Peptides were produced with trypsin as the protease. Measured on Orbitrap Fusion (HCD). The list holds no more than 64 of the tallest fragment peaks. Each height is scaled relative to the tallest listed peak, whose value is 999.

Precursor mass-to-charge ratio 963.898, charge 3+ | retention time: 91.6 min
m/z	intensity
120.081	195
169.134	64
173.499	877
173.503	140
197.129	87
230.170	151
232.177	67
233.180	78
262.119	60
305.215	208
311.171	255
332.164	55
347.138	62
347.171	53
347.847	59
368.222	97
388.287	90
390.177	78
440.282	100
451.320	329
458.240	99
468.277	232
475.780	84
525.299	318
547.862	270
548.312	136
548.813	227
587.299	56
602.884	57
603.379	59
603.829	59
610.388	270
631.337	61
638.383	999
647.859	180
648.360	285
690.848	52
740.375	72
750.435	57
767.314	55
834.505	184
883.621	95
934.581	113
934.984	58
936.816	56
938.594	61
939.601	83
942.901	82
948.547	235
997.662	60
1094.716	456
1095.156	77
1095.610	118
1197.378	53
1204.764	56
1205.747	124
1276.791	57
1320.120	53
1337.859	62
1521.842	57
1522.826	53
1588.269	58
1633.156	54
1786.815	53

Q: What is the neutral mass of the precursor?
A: 2888.672 Da, found by subtracting 1.00728 from the m/z and multiplying the difference by 3.

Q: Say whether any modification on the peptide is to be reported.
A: Yes, namely a TMTpro tag on the N-terminus, oxidation on M10, a TMTpro tag on K16 and a TMTpro tag on K17.

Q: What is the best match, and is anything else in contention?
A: (tmtpro)-YGLPVNFQAM(ox)LLQPNK(tmtpro)K(tmtpro)
Confidence: secure

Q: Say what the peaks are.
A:
immonium F 120.08
internal PV-CO 169.13
internal PV 197.13
internal NF 262.12
tag ion 305.22
internal PVN 311.17
internal AM(ox)L 332.16
internal QAM(ox) 347.14
internal FQA 347.17
internal NFQ 390.18
a1 440.28
y1 451.32
internal PVNF 458.24
b1 468.28
b2 525.30
y4²⁺ 547.86
y5-NH3²⁺ 603.38
a3 610.39
b3 638.38
b5 834.51
y2 883.62
b6 948.55
y3 997.66
y4 1094.72
b7 1095.61
y5-NH3 1205.75

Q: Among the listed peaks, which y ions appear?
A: y1, y2, y3 and y4.

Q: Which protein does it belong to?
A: V-type proton ATPase subunit C 1 (Atp6v1c1, Q5FVI6), residues 310 to 326; number of other genes with the same peptide: 1.

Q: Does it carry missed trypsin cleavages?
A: Uncut after K16; total 1.